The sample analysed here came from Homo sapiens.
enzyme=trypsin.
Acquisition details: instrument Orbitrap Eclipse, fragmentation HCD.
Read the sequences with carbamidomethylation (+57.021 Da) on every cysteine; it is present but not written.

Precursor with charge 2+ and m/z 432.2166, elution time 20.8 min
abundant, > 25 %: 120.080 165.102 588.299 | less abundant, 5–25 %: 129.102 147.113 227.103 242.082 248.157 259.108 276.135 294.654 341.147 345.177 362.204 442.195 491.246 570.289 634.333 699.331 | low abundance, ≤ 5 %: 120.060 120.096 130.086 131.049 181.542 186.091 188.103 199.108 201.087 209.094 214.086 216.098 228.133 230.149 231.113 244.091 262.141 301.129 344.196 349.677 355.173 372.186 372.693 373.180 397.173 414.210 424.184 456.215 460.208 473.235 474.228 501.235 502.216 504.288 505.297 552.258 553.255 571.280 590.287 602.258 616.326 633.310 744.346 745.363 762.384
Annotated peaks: 588.299 -> y5; 120.080 -> Imm-F; 276.135 -> b2; 362.204 -> y3; 259.108 -> b2-NH3; 341.147 -> PEN internal; 227.103 -> PE internal; 147.113 -> y1; 491.246 -> y4; 699.331 -> y6-NH3; 442.195 -> PENT internal; 129.102 -> y1-H2O; 248.157 -> y2; 570.289 -> y5-H2O; 345.177 -> y3-NH3; 294.654 -> y5++; 199.108 -> PE-CO internal; 349.677 -> y6-H2O++; 571.280 -> y5-NH3; 473.235 -> y4-H2O; 130.086 -> y1-NH3; 344.196 -> y3-H2O; 216.098 -> NT internal; 230.149 -> y2-H2O; 244.091 -> EN internal; 209.094 -> PE-H2O internal; 188.103 -> NT-CO internal; 355.173 -> b3-H2O
Likeliest peptide: FQPENTK (confidence 99%)
Explained intensity: 72%; Backbone bonds with an ion: 5 of 6; Residues the ladder does not order: F1-Q2